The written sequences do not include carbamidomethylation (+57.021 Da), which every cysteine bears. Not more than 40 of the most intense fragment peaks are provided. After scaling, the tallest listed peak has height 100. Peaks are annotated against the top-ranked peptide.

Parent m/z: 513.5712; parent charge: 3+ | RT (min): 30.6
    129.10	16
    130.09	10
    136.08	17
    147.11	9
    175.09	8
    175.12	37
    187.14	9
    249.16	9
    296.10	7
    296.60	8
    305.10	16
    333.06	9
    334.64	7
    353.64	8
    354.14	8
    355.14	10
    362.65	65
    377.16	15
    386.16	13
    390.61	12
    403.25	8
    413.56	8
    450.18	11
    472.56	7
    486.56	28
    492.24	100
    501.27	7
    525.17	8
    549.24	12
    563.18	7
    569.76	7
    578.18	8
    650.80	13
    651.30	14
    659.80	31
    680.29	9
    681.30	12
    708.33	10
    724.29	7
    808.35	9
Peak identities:
y1 175.12
y3 450.18
y4 549.24
y6 808.35
y9 2+ 569.76
precursor-CH4SO 3+ 492.24
Best hit: RPM(+15.99)SSRGW(+15.99)VCDR (40%)
Observed mass: 1537.692 Da

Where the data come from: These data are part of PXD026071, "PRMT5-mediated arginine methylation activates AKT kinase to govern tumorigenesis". The sample originates from Homo sapiens. The study asks whether arginine methylation directly regulates AKT kinase activity and identifies PRMT5-mediated symmetric dimethylation of AKT1 at R391. For mass spectrometry, HA-AKT1 was expressed in HEK293T cells, immunoprecipitated, gel-purified and digested to map the methylation site. Conditions of this sample: strain: HEK293T; material: cells; genotype: HA-AKT1 overexpression; time: 48 h post transfection; extract: HA immunoprecipitation, AKT1 gel band. The protein sample was treated with trypsin for digestion. The instrument in this experiment was Orbitrap Fusion Lumos; ions were fragmented by HCD.